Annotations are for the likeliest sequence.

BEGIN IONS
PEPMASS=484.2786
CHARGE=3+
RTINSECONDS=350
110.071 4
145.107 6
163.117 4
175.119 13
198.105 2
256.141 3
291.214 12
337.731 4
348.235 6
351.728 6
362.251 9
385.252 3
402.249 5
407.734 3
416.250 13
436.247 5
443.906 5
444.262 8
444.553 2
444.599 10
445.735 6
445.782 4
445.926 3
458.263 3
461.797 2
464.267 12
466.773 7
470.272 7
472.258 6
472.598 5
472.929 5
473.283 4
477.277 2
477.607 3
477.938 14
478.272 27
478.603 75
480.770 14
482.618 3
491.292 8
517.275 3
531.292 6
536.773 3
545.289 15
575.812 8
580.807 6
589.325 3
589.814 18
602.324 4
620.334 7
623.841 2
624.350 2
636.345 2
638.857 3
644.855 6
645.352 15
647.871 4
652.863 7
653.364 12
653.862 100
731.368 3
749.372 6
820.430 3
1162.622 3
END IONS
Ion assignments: 145.11 -> intact tag, 291.21 -> y1, 351.73 -> b3²⁺, 362.25 -> y2, 407.73 -> b4-NH3²⁺, 416.25 -> b4²⁺, 472.26 -> b5-NH3²⁺, 473.28 -> y3-H2O, 478.27 -> precursor-H2O³⁺, 478.60 -> precursor-NH3³⁺, 480.77 -> b5²⁺, 491.29 -> y3, 531.29 -> int K(+144.10)EE, 536.77 -> b6-NH3²⁺, 545.29 -> b6²⁺, 575.81 -> y7²⁺, 580.81 -> b7²⁺, 602.32 -> y4-H2O, 620.33 -> y4, 731.37 -> y5-H2O, 749.37 -> y5
Best match: (+144.10)-RK(+144.10)EEEEAK(+144.10), 99%
Molecular formula: C53[13C]9H107N16[15N]3O20; Matched intensity: 42%; Backbone bonds with an ion: 6 of 7; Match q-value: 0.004; Observed mass: 1449.814 Da; Residues the ladder does not order: K2-E3

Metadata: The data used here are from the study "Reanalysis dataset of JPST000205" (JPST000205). Sample species: Homo sapiens. Sample details: strain: HCT116; material: cells; health: colorectal cancer; itraq mix: metastatic clone (116, 117) vs non-metastatic parent clone (114, 115). The peptides come from proteins digested with trypsin. Note that the instrument was LTQ Orbitrap Velos.